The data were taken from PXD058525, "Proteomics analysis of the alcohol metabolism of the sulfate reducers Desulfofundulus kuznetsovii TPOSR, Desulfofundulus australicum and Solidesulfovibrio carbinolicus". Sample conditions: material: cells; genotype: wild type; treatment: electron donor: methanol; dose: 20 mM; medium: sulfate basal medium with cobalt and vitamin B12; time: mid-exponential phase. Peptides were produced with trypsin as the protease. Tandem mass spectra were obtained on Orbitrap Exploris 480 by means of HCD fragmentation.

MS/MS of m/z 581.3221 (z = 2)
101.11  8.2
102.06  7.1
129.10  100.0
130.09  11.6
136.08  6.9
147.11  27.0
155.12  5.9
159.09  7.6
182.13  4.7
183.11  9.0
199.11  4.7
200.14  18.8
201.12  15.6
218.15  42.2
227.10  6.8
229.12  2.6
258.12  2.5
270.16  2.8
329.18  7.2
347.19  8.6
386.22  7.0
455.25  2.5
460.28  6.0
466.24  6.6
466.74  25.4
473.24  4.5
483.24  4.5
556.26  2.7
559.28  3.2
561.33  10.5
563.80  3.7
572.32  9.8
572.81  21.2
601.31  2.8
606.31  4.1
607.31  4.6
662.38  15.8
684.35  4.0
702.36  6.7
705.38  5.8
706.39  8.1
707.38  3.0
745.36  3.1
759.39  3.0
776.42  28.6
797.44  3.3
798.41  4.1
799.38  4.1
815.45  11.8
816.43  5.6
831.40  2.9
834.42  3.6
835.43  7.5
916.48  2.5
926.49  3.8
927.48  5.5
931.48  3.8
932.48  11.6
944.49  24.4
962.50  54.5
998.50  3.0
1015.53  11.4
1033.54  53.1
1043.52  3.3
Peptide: KAWNTTLEAK
Assignment confidence: 99%
Mods: none; Formula: C52H84N14O16; Intensity explained: 78%; Bonds covered: 9 of 9; Precursor neutral mass: 1160.630 Da; Order not fixed by the main ion series: none
Peak annotations: 101.11: a1, 102.06: imm(E), 129.10: y1-18, 130.09: y1-17, 147.11: y1, 159.09: imm(W), 182.13: b2-18, 183.11: b2-17, 200.14: b2, 201.12: y2-17, 218.15: y2, 258.12: internal AW, 329.18: y3-18, 347.19: y3, 386.22: b3, 460.28: y4, 473.24: y8-17^2, 483.24: b4-17, 561.33: y5, 572.32: precursor-18^2, 572.81: precursor-17^2, 601.31: b5, 662.38: y6, 684.35: b6-18, 702.36: b6, 759.39: y7-17, 776.42: y7, 797.44: b7-18, 815.45: b7, 926.49: b8-18, 944.49: b8, 962.50: y8, 998.50: b9-17, 1015.53: b9, 1033.54: y9